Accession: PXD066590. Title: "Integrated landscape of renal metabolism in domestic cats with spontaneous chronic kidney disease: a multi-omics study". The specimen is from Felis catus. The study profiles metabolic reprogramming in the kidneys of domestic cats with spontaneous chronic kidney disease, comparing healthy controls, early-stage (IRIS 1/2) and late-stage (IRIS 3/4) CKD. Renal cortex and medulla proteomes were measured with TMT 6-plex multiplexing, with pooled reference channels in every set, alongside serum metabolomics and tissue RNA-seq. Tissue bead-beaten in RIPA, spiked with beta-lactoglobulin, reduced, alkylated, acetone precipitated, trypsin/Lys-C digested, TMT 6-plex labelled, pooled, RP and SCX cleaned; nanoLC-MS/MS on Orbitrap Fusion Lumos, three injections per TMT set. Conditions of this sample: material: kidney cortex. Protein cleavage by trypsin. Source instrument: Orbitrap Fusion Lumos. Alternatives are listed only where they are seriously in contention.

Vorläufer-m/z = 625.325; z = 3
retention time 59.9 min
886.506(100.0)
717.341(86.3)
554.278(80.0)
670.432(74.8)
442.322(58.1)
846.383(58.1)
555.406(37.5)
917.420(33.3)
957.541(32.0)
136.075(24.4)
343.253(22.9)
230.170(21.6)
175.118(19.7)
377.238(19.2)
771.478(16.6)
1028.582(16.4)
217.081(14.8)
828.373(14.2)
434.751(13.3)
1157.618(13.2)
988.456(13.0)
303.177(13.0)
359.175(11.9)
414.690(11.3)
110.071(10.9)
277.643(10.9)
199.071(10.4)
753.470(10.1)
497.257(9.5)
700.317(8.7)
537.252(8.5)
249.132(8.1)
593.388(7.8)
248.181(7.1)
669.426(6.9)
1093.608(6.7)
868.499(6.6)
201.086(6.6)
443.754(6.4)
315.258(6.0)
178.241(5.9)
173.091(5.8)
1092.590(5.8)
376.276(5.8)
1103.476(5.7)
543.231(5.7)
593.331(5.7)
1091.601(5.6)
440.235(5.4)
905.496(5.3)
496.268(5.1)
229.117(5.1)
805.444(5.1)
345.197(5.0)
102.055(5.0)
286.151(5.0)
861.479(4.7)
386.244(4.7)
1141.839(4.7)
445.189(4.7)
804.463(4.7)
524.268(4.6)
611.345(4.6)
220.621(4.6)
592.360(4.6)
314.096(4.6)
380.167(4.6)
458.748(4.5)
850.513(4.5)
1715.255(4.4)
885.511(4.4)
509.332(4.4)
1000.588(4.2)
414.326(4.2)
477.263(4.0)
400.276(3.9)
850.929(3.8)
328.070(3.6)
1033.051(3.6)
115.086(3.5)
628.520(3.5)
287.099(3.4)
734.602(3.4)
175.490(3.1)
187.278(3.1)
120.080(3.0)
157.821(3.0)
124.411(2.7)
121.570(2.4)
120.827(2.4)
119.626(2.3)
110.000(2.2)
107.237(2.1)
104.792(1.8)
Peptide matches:
#1 (+229.16)-IVLDTDAAEYGGHQR (99%)
Matched intensity: 79%
Cleavages seen: 14 of 14
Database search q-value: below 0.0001
Source protein: 1,4-alpha-glucan-branching enzyme (GBE1, Q6T308)
Protein's organism: Felis catus
Observed mass: 1872.953 Da
Order not fixed by the main ion series: none
Annotation: [(175.118, "y(1)"), (303.177, "y(2)"), (440.235, "y(3)"), (220.621, "y(3) 2+"), (497.257, "y(4)"), (249.132, "y(4) 2+"), (554.278, "y(5)"), (277.643, "y(5) 2+"), (717.341, "y(6)"), (359.175, "y(6) 2+"), (846.383, "y(7)"), (917.420, "y(8)"), (988.456, "y(9)"), (1103.476, "y(10)"), (343.253, "b(1)"), (442.322, "b(2)"), (555.406, "b(3)"), (670.432, "b(4)"), (771.478, "b(5)"), (886.506, "b(6)"), (957.541, "b(7)"), (1028.582, "b(8)"), (1157.618, "b(9)"), (286.151, "y(2)-NH3"), (537.252, "y(5)-NH3"), (700.317, "y(6)-NH3"), (828.373, "y(7)-H2O"), (414.690, "y(7)-H2O 2+"), (753.470, "b(5)-H2O"), (868.499, "b(6)-H2O"), (315.258, "a(1)"), (414.326, "a(2)"), (1000.588, "a(8)"), (173.091, "internal AE-CO"), (199.071, "internal DT-H2O"), (201.086, "internal AE"), (217.081, "internal DT"), (229.117, "internal LD"), (380.167, "internal GGHQ"), (445.189, "internal LDTD"), (102.055, "imm. E"), (110.071, "imm. H"), (136.075, "imm. Y"), (230.170, "tag ion")]